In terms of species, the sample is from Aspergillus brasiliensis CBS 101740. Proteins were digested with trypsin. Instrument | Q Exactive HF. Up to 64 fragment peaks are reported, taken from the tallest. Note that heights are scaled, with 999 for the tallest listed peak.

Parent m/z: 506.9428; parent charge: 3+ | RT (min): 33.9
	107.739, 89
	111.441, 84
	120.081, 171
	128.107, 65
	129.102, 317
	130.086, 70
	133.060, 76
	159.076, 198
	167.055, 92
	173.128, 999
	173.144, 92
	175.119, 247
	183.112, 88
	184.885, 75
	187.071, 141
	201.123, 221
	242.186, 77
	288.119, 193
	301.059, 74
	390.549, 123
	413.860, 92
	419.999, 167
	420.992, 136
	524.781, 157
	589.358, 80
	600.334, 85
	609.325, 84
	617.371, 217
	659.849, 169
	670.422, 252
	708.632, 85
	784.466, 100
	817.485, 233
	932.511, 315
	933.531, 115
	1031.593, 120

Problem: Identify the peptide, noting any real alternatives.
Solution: TVTGEVDSLSNIKR
Conf.: very strong

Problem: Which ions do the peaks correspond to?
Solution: 159.076 -> int(TG), 173.128 -> a2, 175.119 -> y1, 183.112 -> b2-H2O, 187.071 -> int(GE), 201.123 -> b2, 242.186 -> int(IK), 288.119 -> int(TGE), 609.325 -> y11++, 617.371 -> y5, 659.849 -> y12++, 817.485 -> y7, 932.511 -> y8